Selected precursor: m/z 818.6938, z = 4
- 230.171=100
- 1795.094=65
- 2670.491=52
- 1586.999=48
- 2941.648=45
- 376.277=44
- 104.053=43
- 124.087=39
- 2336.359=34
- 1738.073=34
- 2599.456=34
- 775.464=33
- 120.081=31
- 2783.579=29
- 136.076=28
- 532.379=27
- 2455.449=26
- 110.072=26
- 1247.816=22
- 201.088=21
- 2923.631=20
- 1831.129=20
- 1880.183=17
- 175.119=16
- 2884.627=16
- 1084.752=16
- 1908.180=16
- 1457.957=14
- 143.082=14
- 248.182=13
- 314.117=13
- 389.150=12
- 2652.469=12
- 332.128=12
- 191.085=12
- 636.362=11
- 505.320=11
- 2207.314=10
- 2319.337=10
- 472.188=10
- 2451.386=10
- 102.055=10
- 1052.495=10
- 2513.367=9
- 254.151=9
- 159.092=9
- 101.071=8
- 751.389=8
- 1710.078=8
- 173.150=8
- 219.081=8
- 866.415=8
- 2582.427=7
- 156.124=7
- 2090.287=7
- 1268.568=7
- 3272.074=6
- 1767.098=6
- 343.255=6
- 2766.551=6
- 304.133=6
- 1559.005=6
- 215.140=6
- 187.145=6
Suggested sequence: (+42.01)-ASMGTLAFDEYGRPFLIIK(+229.16)DQDRK(+229.16) 90%
Theoretical neutral mass: 3270.7477 Da; Matched intensity: 45%; Protein match: T-complex protein 1 subunit epsilon (CCT5, P48643); Position in protein: 2-25; Organism: Homo sapiens; Neutral mass: 3270.746 Da
Matched peaks:
| m/z | ion |
|---|---|
| 230.171 | intact tag |
| 1586.999 | y9+ |
| 376.277 | y1+ |
| 104.053 | imm M |
| 2336.359 | y15+ |
| 775.464 | y4+ |
| 120.081 | imm F |
| 136.076 | imm Y |
| 532.379 | y2+ |
| 201.088 | b2+ |
| 2923.631 | y21-NH3+ |
| 1831.129 | y11+ |
| 314.117 | b3-H2O+ |
| 389.150 | b4+ |
| 2652.469 | y18-NH3+ |
| 332.128 | b3+ |
| 2207.314 | y14+ |
| 2319.337 | y15-NH3+ |
| 472.188 | b5-H2O+ |
| 2451.386 | y16+ |
| 102.055 | imm E |
| 101.071 | imm Q |
| 304.133 | a3+ |

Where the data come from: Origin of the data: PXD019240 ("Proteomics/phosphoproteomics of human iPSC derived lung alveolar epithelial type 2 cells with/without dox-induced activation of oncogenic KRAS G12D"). Source species: Homo sapiens. Recorded for this sample: strain: iPSC line with NKX2-1 GFP and SFTPC tdTomato reporters; material: iPSC-derived alveolar epithelial type 2 cells; genotype: doxycycline-inducible KRAS G12D in AAVS1; extract: whole proteome; tmt mix: doxycycline vs vehicle. Digest: trypsin. Which instrument? Q Exactive HF-X. Charge deconvolution was applied to those fragments whose charge was readable.